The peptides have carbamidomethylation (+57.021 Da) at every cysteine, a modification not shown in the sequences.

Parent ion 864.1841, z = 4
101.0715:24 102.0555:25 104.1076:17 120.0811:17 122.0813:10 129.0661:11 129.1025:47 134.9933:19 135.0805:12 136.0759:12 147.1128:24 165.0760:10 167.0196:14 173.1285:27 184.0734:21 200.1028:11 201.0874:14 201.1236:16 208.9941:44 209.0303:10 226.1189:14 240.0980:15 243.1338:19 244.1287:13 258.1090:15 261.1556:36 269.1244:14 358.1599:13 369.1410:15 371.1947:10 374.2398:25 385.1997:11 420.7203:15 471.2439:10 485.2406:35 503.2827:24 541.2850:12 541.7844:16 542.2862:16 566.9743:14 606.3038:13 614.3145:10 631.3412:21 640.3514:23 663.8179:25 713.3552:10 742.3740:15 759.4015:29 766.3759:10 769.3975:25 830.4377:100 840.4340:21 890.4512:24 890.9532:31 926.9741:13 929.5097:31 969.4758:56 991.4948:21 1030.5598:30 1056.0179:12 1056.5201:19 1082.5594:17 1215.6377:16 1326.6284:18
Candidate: QRQQVEAELEDVADKLEEQGGATVAQQELNK [99%]
Chemical formula: C143H237N43O56 | Calculated monoisotopic mass: 3452.7019 Da | Mass error: +1.6 ppm | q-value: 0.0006 | Order not fixed by the main ion series: Q1-Q4, A13-L16, G20-A22
Fragment annotation: 147.1128 (y1); 261.1556 (y2); 374.2398 (y3); 503.2827 (y4); 631.3412 (y5); 759.4015 (y6); 830.4377 (y7); 929.5097 (y8); 1030.5598 (y9); 1215.6377 (y12); 541.2850 (b4); 640.3514 (b5); 769.3975 (b6); 385.1997 (b6(2+)); 840.4340 (b7); 420.7203 (b7(2+)); 969.4758 (b8); 485.2406 (b8(2+)); 1082.5594 (b9); 541.7844 (b9(2+)); 606.3038 (b10(2+)); 1326.6284 (b11); 663.8179 (b11(2+)); 713.3552 (b12(2+)); 926.9741 (b16(2+)); 991.4948 (b17(2+)); 1056.0179 (b18(2+)); 129.1025 (y1-H2O); 244.1287 (y2-NH3); 614.3145 (y5-NH3); 742.3740 (y6-NH3); 371.1947 (y6-H2O(2+)); 101.0715 (a1); 129.0661 (int(GA)); 173.1285 (int(TV-CO)); 200.1028 (int(AQ)); 201.0874 (int(EA)); 201.1236 (int(TV)); 240.0980 (int(EQ-H2O)); 243.1338 (int(EL)); 258.1090 (int(EQ)); 358.1599 (int(LED)); 102.0555 (imm. E); 542.2862 (b9(2+) iso1); 1056.5201 (b18(2+) iso1)

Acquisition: This one is from Macrostomum lignano. The sample: strain: DV1. The protein sample was treated with trypsin for digestion. Fragmentation by HCD; spectra measured on Q Exactive.